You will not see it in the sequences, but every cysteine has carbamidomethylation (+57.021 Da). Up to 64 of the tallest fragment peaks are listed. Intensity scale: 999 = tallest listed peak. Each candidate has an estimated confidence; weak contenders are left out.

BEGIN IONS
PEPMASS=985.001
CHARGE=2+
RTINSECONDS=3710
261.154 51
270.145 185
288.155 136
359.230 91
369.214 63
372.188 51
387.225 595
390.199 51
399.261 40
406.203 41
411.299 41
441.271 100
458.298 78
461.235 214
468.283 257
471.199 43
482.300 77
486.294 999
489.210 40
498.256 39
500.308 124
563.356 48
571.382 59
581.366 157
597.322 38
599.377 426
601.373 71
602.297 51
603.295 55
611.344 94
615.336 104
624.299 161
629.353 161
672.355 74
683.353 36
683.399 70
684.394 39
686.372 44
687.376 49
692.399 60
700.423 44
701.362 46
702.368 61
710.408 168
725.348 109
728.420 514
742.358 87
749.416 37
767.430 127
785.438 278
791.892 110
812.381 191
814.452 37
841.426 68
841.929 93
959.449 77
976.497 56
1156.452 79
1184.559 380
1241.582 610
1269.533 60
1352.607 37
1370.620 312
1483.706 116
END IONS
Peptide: STVVVIEGPQFSTYAENK
ID confidence: 0.99
Other possibilities: nothing close
Bond coverage: 13 of 17; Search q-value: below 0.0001; Source protein: Purine nucleoside phosphorylase (BJG266_LOCUS37336, A0A818LVY3); Protein positions: 164-181
Peak labels: b5+ = 486.29, y11+ = 1241.58, b4+ = 387.23, b7+ = 728.42, b6+ = 599.38, y10+ = 1184.56, y12+ = 1370.62, b8+ = 785.44, b5-H2O+ = 468.28, y4+ = 461.24, y7+ = 812.38, b3-H2O+ = 270.15, b7-H2O+ = 710.41, y5+ = 624.30, b6-H2O+ = 581.37, b3+ = 288.16, b8-H2O+ = 767.43, y13+ = 1483.71, y14++ = 791.89, y6+ = 725.35, internal VVIE = 441.27, y15++ M+1 = 841.93, a4+ = 359.23, y13++ = 742.36, a5+ = 458.30, y8+ = 959.45, y15++ = 841.43, b4-H2O+ = 369.21, a6+ = 571.38, y3+ = 390.20, y2+ = 261.15, y3-H2O+ = 372.19, a7+ = 700.42, internal VVVI = 411.30, internal TVVV = 399.26, y12-H2O+ = 1352.61

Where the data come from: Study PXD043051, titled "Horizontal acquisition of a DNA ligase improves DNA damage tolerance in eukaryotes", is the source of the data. Biological source: Adineta vaga. Cleavage enzyme: trypsin. Data were collected on timsTOF Pro.